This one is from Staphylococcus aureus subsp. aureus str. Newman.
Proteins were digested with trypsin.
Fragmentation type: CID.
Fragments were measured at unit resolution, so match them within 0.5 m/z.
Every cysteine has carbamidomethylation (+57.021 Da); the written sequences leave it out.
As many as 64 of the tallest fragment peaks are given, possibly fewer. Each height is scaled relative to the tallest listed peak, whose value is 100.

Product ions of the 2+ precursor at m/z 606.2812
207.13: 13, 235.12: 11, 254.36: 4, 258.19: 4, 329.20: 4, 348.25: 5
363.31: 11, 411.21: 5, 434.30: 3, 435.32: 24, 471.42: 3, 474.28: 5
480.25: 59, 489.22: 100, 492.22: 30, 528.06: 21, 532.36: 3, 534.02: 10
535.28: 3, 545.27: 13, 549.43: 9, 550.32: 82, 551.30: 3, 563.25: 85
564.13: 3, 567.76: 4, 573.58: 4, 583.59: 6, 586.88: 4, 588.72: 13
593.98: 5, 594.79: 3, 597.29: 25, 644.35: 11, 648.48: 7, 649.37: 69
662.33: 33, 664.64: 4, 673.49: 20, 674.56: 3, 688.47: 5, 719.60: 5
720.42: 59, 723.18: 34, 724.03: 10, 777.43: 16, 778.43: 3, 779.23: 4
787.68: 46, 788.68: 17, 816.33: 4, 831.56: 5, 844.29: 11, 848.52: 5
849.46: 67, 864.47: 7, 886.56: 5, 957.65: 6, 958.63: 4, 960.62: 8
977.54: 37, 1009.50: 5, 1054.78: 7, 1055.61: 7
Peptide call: SFQEAVDSYR[+10.0083]
Certainty: almost certain, 99%
Runners-up: none found
Chemical formula: C46[13C]6H76N10[15N]4O19 | Mass error: -1.3 ppm | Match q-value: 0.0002 | Measured neutral mass: 1210.548 Da | Order taken from the database: S1-F2, Y9-R10
Fragment annotation: {"207.13": "a2", "235.12": "b2", "348.25": "y2", "363.31": "b3", "435.32": "y3", "474.28": "b4-H2O", "489.22": "y8²⁺", "492.22": "b4", "532.36": "y4-H2O", "535.28": "a5", "545.27": "b5-H2O", "550.32": "y4", "551.30": "y4+i", "563.25": "b5", "564.13": "b5+i", "597.29": "precursor-H2O²⁺", "644.35": "b6-H2O", "649.37": "y5", "662.33": "b6", "720.42": "y6", "777.43": "b7", "778.43": "b7+i", "849.46": "y7", "864.47": "b8", "977.54": "y8", "1009.50": "b9-H2O"}